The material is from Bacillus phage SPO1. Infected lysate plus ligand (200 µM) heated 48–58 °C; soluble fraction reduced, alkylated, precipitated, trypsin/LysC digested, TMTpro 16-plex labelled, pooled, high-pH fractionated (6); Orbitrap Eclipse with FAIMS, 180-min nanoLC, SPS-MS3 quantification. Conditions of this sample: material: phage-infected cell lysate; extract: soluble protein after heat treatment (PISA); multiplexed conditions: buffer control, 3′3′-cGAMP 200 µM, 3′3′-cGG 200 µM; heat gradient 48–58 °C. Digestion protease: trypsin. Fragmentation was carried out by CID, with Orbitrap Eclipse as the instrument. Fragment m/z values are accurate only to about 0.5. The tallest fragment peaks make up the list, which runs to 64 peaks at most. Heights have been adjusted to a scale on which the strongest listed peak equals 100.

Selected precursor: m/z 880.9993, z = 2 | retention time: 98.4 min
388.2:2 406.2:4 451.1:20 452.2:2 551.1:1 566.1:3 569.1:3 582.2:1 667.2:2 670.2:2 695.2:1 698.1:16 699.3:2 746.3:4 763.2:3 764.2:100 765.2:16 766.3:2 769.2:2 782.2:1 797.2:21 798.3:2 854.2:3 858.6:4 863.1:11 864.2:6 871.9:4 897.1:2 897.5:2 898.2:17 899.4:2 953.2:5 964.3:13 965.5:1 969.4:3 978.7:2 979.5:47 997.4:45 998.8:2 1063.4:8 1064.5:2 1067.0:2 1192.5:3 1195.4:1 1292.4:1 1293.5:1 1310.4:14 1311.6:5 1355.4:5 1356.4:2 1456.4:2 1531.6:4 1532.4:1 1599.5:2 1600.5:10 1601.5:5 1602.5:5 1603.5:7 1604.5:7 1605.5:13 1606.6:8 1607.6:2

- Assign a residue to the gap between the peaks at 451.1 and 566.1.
  A gap of 115.0 fits aspartate (D), residue mass 115.0.

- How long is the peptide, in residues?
  10 amino acid residues.

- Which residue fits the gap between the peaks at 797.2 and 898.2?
  With a residue mass of 101.0, threonine (T) matches the gap of 101.0.

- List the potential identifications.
  [+304.2071]-TYEVTVPTDK[+304.2071]
Chance of being right: 0.99

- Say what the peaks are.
  b(1) = 406.2, y(1) = 451.1, y(1)+i = 452.2, b(2)-H2O = 551.1, y(2) = 566.1, b(2) = 569.1, y(3) = 667.2, a(3) = 670.2, b(3) = 698.1, b(3)+i = 699.3, y(4)-H2O = 746.3, y(4) = 764.2, y(4)+i = 765.2, b(4) = 797.2, b(4)+i = 798.3, y(5) = 863.1, y(5)+i = 864.2, parent-H2O^2 = 871.9, b(5) = 898.2, b(5)+i = 899.4, y(6) = 964.3, a(6) = 969.4, b(6) = 997.4, y(7) = 1063.4, y(7)+i = 1064.5, y(8) = 1192.5, b(8) = 1195.4, b(9)-H2O = 1292.4, b(9) = 1310.4, b(9)+i = 1311.6, y(9) = 1355.4, y(9)+i = 1356.4

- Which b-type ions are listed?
  b1, b2, b3, b4, b5, b6, b8 and b9.

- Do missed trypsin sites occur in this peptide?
  It has none.